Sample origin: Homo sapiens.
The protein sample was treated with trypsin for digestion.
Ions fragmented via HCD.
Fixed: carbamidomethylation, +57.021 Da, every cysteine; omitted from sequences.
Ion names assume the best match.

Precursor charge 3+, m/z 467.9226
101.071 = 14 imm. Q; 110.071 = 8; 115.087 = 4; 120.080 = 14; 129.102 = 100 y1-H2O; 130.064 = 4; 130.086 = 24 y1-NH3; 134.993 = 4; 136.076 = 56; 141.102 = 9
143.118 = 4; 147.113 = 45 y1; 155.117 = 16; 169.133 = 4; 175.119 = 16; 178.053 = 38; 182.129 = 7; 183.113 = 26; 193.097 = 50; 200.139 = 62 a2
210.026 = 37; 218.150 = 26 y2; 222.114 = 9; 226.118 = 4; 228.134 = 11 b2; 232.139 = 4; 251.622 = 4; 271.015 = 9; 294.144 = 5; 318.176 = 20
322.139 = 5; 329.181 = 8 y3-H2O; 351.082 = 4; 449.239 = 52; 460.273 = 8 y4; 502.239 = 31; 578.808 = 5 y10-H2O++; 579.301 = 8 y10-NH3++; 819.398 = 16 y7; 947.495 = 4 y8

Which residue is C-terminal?
Residue: lysine (K).

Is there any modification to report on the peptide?
Nope.

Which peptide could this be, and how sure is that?
1. NLQVKCAQIEAK 99%

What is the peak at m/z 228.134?
Peak at m/z 228.134, assigned b2: the first 2 residues (NL), charge 1+.